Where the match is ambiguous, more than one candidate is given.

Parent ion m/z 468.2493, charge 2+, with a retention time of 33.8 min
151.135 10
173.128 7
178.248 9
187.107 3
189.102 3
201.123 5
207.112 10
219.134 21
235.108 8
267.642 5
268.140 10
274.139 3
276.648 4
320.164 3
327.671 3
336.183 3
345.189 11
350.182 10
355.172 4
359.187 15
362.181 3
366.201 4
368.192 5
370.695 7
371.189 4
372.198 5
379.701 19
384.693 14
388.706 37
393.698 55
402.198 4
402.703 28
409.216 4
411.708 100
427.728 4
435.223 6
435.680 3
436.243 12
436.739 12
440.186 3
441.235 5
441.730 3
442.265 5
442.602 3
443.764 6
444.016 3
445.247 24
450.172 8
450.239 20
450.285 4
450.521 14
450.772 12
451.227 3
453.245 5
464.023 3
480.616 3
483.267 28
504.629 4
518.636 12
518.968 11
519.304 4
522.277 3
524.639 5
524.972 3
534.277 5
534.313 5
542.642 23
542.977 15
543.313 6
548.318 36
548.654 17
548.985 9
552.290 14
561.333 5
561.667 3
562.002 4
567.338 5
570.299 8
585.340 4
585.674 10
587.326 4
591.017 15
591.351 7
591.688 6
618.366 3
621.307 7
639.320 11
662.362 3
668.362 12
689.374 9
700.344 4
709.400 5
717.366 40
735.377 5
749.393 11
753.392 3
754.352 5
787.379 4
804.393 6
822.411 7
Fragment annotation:
219.134 → y(2)
366.201 → y(3)
668.362 → y(6)
268.140 → b(2)
355.172 → b(3)
483.267 → b(4)
570.299 → b(5)
717.366 → b(6)
359.187 → b(6)(2+)
804.393 → b(7)
402.703 → b(7)(2+)
201.123 → y(2)-H2O
435.223 → y(4)-H2O
552.290 → b(5)-H2O
276.648 → b(5)-H2O(2+)
700.344 → b(6)-NH3
350.182 → b(6)-H2O(2+)
787.379 → b(7)-NH3
393.698 → b(7)-H2O(2+)
689.374 → a(6)
Proposed peptides:
- [Gln->pyro-Glu]-QRSKSFSL (99%)
PTMs: cyclisation to pyroglutamate on the N-terminus | Elemental formula: C41H66N12O13 | Matched intensity: 28% | Bond coverage: 6 of 7 | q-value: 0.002 | Protein match: LIM domain-containing protein 2 (LIMD2, Q9BT23) | Position in protein: 25-32 | Taxon: Homo sapiens

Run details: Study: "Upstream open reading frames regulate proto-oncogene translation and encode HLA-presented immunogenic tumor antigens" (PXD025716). Sample source (organism): Homo sapiens. Conditions of this sample: material: CD34-enriched hematopoietic progenitor cells from mobilized blood; clinical group: benign (no hematological malignancy); extract: HLA class I peptides (W6/32 immunoaffinity); method: nano-LC-MS/MS, Orbitrap Fusion Lumos, CID, positive. Note that the peptides were measured with no protease digestion. Ion dissociation was performed by CID.